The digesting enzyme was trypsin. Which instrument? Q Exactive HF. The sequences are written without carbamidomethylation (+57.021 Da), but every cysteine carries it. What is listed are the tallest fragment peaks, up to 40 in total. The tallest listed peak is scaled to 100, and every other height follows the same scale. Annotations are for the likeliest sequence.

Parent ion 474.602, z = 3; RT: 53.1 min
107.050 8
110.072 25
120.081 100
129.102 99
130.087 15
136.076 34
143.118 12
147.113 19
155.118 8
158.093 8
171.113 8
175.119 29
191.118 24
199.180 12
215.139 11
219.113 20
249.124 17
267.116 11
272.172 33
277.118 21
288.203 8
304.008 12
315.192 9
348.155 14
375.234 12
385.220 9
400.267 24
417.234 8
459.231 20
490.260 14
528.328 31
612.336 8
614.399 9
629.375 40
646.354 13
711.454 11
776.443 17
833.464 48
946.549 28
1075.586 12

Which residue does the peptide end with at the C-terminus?
Arginine, symbol R.

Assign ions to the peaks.
y1 +R: 175.119
y2 +P: 272.172
y3 +K: 400.267
y4 +Q: 528.328
y5 +T: 629.375
y5^2: 315.192
y6 +F: 776.443
y7 +G: 833.464
y7^2: 417.234
y8 +L: 946.549
y9 +E: 1075.586
b6: 646.354
y1-NH3: 158.093
b4-NH3: 459.231
internal LG-CO: 143.118
internal LG: 171.113
internal AF-CO: 191.118
internal AF: 219.113
internal FT: 249.124
internal FE: 277.118
internal AFE: 348.155
immonium F: 120.081

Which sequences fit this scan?
1. KAFELGFTQKPR [99%]